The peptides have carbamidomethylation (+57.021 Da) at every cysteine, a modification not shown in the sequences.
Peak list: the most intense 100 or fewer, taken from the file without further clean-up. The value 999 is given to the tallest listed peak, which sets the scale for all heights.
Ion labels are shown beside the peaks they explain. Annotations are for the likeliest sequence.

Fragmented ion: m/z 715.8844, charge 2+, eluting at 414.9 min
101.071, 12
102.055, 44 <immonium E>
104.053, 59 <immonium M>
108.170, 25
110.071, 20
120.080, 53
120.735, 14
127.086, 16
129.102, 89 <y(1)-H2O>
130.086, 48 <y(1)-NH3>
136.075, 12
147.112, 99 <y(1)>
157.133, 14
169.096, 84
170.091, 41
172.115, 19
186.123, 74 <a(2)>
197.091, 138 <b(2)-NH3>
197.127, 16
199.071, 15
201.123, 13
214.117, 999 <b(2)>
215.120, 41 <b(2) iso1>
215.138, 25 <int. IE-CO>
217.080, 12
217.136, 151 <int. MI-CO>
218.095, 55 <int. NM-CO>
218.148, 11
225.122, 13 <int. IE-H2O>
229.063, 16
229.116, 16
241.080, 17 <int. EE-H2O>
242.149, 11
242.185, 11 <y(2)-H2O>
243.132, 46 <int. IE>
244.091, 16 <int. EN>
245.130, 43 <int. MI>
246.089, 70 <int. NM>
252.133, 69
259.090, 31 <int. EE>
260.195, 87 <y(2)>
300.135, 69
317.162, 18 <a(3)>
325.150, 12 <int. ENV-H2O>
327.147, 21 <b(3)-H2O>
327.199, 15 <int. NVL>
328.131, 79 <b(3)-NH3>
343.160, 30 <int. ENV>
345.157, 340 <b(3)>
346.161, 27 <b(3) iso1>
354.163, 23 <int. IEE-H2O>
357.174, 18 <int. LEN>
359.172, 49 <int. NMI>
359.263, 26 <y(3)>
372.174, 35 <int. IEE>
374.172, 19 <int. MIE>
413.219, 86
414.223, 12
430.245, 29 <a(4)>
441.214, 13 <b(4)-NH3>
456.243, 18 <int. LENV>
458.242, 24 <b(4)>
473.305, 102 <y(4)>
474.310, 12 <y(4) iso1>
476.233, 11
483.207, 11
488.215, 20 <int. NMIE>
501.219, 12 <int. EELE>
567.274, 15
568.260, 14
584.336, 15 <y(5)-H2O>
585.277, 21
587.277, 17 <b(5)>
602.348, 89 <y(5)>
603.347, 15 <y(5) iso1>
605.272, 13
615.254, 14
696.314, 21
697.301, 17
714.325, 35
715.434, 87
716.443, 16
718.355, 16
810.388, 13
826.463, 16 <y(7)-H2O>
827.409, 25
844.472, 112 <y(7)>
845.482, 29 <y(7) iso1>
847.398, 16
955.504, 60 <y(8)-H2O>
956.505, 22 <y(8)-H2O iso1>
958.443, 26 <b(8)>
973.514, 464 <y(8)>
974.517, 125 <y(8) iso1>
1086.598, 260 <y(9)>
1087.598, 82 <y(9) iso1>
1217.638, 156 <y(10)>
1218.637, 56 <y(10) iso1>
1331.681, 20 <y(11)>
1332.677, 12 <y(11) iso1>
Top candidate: VNMIEELENVLK (0.99)
Modified residues: none; Chemical formula: C62H107N15O21S; Theoretical neutral mass: 1429.7487 Da; Explained intensity: 82%; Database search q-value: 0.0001; Source protein: Lysine--tRNA ligase (TRIADDRAFT_50208, B3RVL3)

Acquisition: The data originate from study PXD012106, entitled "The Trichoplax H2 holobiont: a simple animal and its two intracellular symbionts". The sample derives from Trichoplax sp. H2. Sample conditions: material: whole animals. Digestion protease: trypsin. Recorded with HCD fragmentation (instrument: Q Exactive).